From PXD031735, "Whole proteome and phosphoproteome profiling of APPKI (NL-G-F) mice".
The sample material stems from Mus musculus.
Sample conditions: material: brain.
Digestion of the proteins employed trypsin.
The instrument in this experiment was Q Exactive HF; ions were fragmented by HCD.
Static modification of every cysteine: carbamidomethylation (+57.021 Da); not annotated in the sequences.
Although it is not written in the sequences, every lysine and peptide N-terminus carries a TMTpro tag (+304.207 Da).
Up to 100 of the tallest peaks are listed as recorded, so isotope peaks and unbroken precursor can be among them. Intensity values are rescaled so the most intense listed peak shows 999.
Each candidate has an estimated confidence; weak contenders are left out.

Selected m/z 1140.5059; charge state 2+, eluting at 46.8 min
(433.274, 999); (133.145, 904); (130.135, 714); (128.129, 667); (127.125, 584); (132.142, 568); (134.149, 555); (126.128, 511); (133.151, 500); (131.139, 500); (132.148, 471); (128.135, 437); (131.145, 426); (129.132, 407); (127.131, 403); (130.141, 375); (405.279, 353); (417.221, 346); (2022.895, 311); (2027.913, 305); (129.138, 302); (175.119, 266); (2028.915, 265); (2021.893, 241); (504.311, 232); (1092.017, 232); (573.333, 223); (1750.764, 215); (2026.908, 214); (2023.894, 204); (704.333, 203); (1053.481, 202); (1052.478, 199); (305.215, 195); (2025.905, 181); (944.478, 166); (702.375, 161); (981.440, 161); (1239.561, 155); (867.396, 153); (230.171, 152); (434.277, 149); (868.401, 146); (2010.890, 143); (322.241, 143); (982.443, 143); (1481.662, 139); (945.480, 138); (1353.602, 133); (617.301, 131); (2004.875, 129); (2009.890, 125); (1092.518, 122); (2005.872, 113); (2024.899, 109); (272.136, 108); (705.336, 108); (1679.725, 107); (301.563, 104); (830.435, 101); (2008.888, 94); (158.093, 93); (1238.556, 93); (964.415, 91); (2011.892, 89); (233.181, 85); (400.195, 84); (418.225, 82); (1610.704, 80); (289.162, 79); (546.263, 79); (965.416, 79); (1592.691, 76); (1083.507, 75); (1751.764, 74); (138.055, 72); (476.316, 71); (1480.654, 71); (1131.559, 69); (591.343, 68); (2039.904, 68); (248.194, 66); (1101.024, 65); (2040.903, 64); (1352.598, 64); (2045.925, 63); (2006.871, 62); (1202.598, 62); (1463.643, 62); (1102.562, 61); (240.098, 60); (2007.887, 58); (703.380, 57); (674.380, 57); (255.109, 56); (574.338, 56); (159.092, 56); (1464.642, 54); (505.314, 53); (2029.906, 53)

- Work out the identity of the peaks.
  433.274 -> b1, 133.145 -> reporter ion, 130.135 -> reporter ion, 128.129 -> reporter ion, 127.125 -> reporter ion, 132.142 -> reporter ion, 134.149 -> reporter ion, 126.128 -> reporter ion, 133.151 -> reporter ion, 131.139 -> reporter ion, 132.148 -> reporter ion, 128.135 -> reporter ion, 131.145 -> reporter ion, 129.132 -> reporter ion, 127.131 -> reporter ion, 130.141 -> reporter ion, 405.279 -> a1, 417.221 -> y3, 129.138 -> reporter ion, 175.119 -> y1, 504.311 -> b2, 573.333 -> b3-H3PO4, 704.333 -> y6, 1053.481 -> y9 M+1, 1052.478 -> y9, 305.215 -> whole tag, 944.478 -> b6-H3PO4, 702.375 -> b4-H3PO4, 981.440 -> y8, 867.396 -> y7, 434.277 -> b1 M+1, 868.401 -> y7 M+1, 982.443 -> y8 M+1, 945.480 -> b6-H3PO4 M+1, 617.301 -> y5, 272.136 -> y2-NH3, 705.336 -> y6 M+1, 830.435 -> b5-H3PO4, 158.093 -> y1-NH3, 1238.556 -> y10, 964.415 -> y8-NH3, 400.195 -> y3-NH3, 418.225 -> y3 M+1, 289.162 -> y2, 546.263 -> y4, 965.416 -> y8-NH3 M+1, 476.316 -> a2, 1480.654 -> y12, 1352.598 -> y11, 1463.643 -> y12-NH3, 703.380 -> b4-H3PO4 M+1, 574.338 -> b3-H3PO4 M+1, 159.092 -> imm. W, 1464.642 -> y12-NH3 M+1, 505.314 -> b2 M+1

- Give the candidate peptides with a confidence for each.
  1) QAS(+79.97)EQNWANYSAEQNR (secure)

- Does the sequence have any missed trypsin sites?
  None were missed.

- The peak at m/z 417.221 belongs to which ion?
  m/z 417.221, ion y3, the last 3 residues (QNR), charge 1+.